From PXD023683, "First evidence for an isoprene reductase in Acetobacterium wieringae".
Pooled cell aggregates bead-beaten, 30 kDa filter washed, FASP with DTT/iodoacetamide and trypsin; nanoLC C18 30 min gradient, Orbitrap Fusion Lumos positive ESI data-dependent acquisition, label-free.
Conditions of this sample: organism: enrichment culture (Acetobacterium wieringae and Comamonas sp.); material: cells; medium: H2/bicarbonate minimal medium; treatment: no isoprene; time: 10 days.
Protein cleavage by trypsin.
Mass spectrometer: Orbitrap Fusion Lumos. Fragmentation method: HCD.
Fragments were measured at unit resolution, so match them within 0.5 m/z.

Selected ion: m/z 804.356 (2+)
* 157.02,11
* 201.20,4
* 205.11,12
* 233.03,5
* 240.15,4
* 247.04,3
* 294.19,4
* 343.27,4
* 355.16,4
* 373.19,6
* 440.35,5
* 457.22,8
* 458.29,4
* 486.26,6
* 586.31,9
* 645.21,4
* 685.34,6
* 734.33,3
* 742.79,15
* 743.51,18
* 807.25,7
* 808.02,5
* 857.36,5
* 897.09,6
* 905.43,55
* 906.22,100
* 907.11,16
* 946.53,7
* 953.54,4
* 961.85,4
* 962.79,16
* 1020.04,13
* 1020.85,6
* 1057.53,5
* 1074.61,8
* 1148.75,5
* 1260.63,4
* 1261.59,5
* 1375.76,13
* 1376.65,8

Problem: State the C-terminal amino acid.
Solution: K (lysine).

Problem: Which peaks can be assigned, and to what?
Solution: 294.19 = y2, 457.22 = y3, 586.31 = y4, 685.34 = y5, 946.53 = y7, 1074.61 = y8, 1260.63 = y10, 1375.76 = y11, 233.03 = b2, 440.35 = y3-NH3, 1057.53 = y8-NH3, 645.21 = b6-NH3, 905.43 = b8-H2O, 906.22 = b8-NH3, 205.11 = a2, 907.11 = b8-NH3+i, 1376.65 = y11+i

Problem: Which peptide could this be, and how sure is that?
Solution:
1. TMDGEQNFVEYFK - 99%

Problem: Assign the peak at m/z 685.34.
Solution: The m/z 685.34 peak is y5, meaning the last 5 residues (VEYFK), charge 1+.